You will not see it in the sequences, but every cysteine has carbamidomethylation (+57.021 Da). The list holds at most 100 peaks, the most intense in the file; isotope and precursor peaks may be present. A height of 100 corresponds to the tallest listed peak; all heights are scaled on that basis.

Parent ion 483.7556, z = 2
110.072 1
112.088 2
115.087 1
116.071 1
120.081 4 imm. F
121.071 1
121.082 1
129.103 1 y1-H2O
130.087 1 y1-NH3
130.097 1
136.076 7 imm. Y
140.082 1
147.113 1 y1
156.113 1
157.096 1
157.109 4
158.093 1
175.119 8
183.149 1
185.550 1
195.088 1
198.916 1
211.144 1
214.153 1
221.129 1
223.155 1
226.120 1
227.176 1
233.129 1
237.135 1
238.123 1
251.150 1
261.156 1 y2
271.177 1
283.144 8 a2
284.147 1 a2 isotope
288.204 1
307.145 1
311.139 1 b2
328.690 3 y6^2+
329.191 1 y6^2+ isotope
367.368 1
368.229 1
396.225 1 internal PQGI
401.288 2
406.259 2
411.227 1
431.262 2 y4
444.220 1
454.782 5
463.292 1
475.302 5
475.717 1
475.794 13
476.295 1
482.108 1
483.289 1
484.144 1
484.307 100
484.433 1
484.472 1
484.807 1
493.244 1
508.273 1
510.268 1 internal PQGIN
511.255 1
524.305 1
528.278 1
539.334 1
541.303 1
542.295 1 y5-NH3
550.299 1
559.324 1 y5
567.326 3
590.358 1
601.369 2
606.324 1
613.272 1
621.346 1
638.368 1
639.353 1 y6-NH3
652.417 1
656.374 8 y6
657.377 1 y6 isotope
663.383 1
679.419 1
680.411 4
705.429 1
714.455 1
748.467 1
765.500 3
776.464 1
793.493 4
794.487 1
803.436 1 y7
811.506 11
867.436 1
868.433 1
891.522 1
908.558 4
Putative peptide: YFPQGINK (99%)
Mods: none
Formula: C46H67N11O12
Calculated monoisotopic mass: 965.4971 Da
Share of listed intensity explained: 17%
Bond coverage: 6 of 7
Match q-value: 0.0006
Observed mass: 965.497 Da
Stretches of unproven order: G5-I6

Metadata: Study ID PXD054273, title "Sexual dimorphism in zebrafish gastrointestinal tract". This sample is of Danio rerio origin. Sample details: material: gastrointestinal tract. The proteins underwent trypsin digestion. Which instrument and fragmentation? Q Exactive HF and HCD.